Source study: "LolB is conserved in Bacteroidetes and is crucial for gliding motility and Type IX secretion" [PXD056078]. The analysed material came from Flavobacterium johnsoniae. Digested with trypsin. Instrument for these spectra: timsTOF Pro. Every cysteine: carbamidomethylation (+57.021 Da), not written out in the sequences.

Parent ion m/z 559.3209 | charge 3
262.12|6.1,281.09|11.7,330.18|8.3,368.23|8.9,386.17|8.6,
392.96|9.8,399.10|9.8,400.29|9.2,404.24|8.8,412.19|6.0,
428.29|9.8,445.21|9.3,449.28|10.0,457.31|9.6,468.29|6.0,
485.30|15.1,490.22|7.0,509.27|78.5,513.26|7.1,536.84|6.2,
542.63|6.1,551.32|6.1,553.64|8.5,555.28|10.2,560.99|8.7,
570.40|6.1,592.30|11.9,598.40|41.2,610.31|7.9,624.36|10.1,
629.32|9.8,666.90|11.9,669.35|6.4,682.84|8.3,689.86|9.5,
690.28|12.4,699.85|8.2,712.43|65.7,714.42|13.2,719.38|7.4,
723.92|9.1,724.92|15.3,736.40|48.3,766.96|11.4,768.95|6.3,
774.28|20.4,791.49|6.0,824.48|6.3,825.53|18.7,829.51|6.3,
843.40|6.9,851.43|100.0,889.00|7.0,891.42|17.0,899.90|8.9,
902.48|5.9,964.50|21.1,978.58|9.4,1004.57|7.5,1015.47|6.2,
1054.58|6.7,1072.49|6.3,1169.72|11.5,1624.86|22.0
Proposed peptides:
1) KVSIGINIDNIFNTK (toss-up, 50%)
2) KVSIGLNIDNIFNTK (toss-up, 50%)
Neutral mass: 1674.941 Da
Peak labels, assuming the first:
| m/z | ion |
|---|---|
| 400.29 | a4+ |
| 428.29 | b4+ |
| 485.30 | b5+ |
| 509.27 | y4+ |
| 553.64 | precursor-NH3+++ |
| 570.40 | a6+ |
| 598.40 | b6+ |
| 712.43 | b7+ |
| 719.38 | y6-NH3+ |
| 736.40 | y6+ |
| 825.53 | b8+ |
| 851.43 | y7+ |
| 964.50 | y8+ |
| 1054.58 | b10+ |